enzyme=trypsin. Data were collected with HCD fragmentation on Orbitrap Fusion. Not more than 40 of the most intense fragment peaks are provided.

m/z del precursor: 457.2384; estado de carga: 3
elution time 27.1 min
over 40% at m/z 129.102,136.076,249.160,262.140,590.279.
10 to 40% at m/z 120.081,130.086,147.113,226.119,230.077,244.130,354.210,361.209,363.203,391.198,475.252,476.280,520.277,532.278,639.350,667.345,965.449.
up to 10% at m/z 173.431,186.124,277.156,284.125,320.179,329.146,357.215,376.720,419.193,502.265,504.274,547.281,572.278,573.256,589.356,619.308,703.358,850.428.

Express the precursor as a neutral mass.
Take the m/z, subtract 1.00728, multiply what remains by 3, and you get 1368.693 Da.

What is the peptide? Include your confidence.
- YIKDFIDNVDK, probability 0.99

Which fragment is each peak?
[(120.081, "Imm-F"), (129.102, "y1-H2O"), (130.086, "y1-NH3"), (136.076, "Imm-Y"), (147.113, "y1"), (230.077, "internal DN"), (244.130, "y2-H2O"), (249.160, "a2"), (262.140, "y2"), (277.156, "b2"), (329.146, "internal DNV"), (357.215, "internal IKD"), (361.209, "y3"), (391.198, "internal KDF"), (475.252, "y4"), (502.265, "b4-H2O"), (520.277, "b4"), (547.281, "y9++"), (573.256, "y5-NH3"), (590.279, "y5"), (639.350, "a5"), (667.345, "b5"), (703.358, "y6"), (850.428, "y7"), (965.449, "y8")]

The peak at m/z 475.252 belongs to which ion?
That peak, m/z 475.252, is y4: the last 4 residues (NVDK), charge 1+.

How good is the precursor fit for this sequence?
Since the calculated m/z is 457.2381, the error works out to +0.6 ppm.

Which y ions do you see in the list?
y1, y2, y3, y4, y5, y6, y7, y8 and y9.